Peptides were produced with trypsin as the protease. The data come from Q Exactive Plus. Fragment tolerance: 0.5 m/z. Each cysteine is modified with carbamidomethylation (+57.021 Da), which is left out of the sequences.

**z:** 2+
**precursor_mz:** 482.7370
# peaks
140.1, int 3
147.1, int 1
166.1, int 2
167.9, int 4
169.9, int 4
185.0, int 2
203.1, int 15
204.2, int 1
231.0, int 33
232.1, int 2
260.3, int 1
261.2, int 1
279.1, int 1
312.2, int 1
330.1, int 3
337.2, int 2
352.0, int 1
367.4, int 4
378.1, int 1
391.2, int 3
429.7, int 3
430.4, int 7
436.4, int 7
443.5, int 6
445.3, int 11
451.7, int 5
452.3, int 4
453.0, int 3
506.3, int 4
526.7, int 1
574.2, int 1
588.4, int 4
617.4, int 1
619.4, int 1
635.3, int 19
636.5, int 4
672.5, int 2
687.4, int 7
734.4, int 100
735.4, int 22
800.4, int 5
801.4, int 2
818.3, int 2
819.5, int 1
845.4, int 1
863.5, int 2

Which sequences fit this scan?
1. TEVEDMLK 99%

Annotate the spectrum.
[(391.2, "y3"), (506.3, "y4"), (635.3, "y5"), (734.4, "y6"), (231.0, "b2"), (330.1, "b3"), (574.2, "b5"), (818.3, "b7"), (687.4, "b6-H2O"), (800.4, "b7-H2O"), (203.1, "a2"), (636.5, "y5 M+1"), (735.4, "y6 M+1"), (801.4, "b7-H2O M+1")]

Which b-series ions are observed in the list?
b2, b3, b5 and b7.